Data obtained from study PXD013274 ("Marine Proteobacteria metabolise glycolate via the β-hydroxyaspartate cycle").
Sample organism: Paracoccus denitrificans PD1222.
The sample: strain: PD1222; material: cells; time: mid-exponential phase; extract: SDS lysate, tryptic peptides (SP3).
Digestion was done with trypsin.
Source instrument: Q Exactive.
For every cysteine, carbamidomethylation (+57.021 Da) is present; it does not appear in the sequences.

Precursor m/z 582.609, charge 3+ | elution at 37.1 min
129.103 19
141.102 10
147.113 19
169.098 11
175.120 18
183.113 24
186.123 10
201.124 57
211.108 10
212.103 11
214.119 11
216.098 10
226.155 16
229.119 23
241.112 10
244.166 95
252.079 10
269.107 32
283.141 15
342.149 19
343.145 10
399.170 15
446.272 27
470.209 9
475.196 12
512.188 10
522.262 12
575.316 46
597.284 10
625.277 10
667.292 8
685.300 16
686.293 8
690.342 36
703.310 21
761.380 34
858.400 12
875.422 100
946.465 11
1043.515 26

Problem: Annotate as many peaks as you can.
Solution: y1+ = 175.120; y4+ = 446.272; y5+ = 575.316; y6+ = 690.342; y7+ = 761.380; y8+ = 875.422; y9+ = 946.465; y10+ = 1043.515; y10++ = 522.262; b2+ = 229.119; b7+ = 703.310; y3-H2O++ = 186.123; y8-NH3+ = 858.400; b2-H2O+ = 211.108; b3-H2O+ = 342.149; b4-H2O+ = 399.170; b5-H2O+ = 470.209; b7-H2O+ = 685.300; a2+ = 201.124; internal-PA-CO = 141.102; internal-PA = 169.098; internal-NP = 212.103; internal-TN = 216.098; internal-NPA = 283.141

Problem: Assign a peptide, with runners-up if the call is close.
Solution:
#1 EVMGATNPANADEGTIR (0.99)